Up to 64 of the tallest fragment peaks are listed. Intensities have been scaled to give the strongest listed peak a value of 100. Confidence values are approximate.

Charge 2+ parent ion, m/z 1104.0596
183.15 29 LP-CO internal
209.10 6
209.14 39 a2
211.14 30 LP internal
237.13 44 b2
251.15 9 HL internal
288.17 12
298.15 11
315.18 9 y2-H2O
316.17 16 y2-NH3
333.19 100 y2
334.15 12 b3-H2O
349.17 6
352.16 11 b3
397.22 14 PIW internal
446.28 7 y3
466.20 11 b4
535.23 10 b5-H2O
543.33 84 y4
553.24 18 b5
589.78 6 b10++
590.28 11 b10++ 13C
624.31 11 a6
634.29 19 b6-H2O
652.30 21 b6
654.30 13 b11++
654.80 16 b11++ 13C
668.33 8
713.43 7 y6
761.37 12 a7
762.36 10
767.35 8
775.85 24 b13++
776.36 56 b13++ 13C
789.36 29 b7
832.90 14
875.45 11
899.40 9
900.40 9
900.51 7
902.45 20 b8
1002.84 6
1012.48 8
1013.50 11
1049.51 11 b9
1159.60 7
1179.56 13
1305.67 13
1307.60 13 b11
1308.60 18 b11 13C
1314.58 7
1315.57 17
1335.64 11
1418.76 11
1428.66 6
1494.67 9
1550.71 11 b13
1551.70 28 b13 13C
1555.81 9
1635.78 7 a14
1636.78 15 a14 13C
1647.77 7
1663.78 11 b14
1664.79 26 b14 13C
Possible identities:
1) HVDNSVHLFEEWGLPIWK as its M+1 isotope, probability 99%
Modifications: none; Elemental formula: C105H148N26O27; Calculated mass: 2205.1007 Da; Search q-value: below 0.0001; Taxon: Chlorobaculum tepidum; Observed mass: 2206.105 Da (M+1 peak)

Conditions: The analysed material came from Chlorobaculum tepidum TLS. Sample conditions: material: whole cell lysate; time: 20 hours post incubation. Digestion protease: trypsin. Fragmented by HCD.